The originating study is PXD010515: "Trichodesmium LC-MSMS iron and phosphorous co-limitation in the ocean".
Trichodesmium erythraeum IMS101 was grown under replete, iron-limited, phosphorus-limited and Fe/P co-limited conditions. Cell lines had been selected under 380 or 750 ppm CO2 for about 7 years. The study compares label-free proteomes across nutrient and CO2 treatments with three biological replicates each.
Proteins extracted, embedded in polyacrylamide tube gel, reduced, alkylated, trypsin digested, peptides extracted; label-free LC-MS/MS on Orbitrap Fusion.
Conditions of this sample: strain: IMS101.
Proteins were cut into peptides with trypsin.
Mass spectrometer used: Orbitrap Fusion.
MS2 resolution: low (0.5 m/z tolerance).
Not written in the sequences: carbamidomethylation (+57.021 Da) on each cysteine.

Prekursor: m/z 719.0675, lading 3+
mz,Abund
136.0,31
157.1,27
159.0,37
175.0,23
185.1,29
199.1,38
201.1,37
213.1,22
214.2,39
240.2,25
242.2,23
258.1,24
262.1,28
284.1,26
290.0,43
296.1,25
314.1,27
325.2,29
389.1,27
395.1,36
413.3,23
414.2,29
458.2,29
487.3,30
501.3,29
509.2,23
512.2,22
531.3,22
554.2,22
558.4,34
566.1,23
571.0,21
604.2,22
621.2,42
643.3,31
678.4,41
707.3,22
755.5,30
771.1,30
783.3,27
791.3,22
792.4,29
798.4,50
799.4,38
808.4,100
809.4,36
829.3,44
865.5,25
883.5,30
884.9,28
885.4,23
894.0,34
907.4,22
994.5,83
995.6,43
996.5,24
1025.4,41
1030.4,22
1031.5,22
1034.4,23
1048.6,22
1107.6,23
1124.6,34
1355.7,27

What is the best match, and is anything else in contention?
QLQETSITFISVGHRPTLK
Match confidence: very strong, 99%
Alternatives: none

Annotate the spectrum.
458.2 y4
808.4 y7 +GHR
907.4 y8 +V
994.5 y9 +S
1107.6 y10 +I
554.2 y10^2
1355.7 y12 +TF
678.4 y12^2
829.3 y15^2 +TSI
894.0 y16^2 +E
242.2 b2 +QL
1048.6 b9
783.3 b7-17
883.5 b8-18
1030.4 b9-18
214.2 a2
809.4 y7 M+1
995.6 y9 M+1

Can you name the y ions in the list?
y4, y7, y8, y9, y10, y12, y15 and y16.

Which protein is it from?
ABC transporter related (Tery_0331, Q119L9), residues 490 to 508.

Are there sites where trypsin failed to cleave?
None present.